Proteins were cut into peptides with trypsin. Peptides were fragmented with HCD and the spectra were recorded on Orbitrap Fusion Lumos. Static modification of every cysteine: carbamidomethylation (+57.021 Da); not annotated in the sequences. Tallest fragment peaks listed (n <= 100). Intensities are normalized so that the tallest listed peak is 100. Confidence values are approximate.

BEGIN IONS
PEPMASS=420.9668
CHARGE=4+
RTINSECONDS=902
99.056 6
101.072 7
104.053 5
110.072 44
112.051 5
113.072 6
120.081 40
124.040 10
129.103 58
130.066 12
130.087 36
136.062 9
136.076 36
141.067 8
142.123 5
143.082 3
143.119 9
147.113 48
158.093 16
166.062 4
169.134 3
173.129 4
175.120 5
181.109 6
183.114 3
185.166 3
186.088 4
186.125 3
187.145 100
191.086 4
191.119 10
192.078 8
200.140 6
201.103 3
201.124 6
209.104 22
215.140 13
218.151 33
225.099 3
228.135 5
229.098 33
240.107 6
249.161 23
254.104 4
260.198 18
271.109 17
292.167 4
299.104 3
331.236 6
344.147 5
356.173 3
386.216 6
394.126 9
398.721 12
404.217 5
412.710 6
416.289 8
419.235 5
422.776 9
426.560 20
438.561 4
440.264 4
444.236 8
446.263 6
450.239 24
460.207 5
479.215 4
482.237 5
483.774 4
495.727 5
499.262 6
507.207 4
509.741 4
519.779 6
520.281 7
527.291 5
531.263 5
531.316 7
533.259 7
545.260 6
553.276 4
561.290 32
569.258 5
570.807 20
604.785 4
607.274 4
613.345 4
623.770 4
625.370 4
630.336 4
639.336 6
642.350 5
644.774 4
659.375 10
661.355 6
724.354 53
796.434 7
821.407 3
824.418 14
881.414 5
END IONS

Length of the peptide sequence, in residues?
16 residues long.

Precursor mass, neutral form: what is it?
It comes to 1679.838 Da, via (m/z − 1.00728) × 4.

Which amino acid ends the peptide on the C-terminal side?
K, lysine.

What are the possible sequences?
NAFAHSSGIHQDGVLK 99%

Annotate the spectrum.
147.113 (y1+); 260.198 (y2+); 416.289 (y4+); 531.316 (y5+); 659.375 (y6+); 796.434 (y7+); 398.721 (y7++); 483.774 (y9++); 527.291 (y10++); 570.807 (y11++); 639.336 (y12++); 426.560 (y12+++); 450.239 (y13+++); 499.262 (y14+++); 186.088 (b2+); 129.103 (y1-H2O+); 130.087 (y1-NH3+); 642.350 (y6-NH3+); 630.336 (y12-H2O++); 158.093 (a2+); 356.173 (internal-FAH); 101.072 (Imm-Q); 110.072 (Imm-H); 120.081 (Imm-F)

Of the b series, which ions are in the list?
b2.

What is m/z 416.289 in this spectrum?
The peak at m/z 416.289 is the ion y4+, which here means the last 4 residues (GVLK), charge 1+.